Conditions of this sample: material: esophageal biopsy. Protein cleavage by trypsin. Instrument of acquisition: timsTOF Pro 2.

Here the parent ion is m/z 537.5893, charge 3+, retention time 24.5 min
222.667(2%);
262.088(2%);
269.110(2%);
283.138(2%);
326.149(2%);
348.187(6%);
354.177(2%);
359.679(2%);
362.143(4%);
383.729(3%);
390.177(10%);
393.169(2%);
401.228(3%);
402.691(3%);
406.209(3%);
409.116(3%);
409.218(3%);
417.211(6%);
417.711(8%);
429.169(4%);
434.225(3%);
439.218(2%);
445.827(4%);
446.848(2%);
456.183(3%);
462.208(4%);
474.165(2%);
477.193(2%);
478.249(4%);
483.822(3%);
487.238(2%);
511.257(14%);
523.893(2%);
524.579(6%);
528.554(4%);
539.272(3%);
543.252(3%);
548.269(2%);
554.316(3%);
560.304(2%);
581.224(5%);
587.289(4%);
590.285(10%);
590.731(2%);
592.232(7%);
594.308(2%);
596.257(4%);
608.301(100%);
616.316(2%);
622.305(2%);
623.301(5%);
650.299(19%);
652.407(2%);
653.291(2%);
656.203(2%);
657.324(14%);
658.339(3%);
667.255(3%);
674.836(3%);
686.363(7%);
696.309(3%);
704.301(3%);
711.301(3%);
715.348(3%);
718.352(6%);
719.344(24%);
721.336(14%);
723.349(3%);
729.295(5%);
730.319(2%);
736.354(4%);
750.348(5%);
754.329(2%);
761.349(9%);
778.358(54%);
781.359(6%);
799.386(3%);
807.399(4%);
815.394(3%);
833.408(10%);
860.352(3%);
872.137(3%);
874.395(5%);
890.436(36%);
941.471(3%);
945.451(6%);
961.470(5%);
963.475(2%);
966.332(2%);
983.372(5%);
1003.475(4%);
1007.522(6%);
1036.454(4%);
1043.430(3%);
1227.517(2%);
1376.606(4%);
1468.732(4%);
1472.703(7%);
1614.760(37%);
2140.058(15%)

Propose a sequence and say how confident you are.
KM[Oxidation]NM[Oxidation]LAGPQPYGGSK
Estimated probability: 99%

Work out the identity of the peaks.
269.110 b_4(2+), 283.138 int. GPQ, 348.187 y_4, 354.177 int. AGPQ, 359.679 y_7-H2O(2+), 390.177 b_3, 417.211 y_8(2+), 511.257 y_5, 543.252 int. PQPYG, 590.285 y_6-H2O, 608.301 y_6, 622.305 a_5, 650.299 b_5, 704.301 b_6-NH3, 718.352 y_7-H2O, 719.344 y_7-NH3, 721.336 b_6, 736.354 y_7, 778.358 b_7, 815.394 y_8-H2O, 833.408 y_8, 890.436 y_9, 961.470 y_10, 1003.475 b_9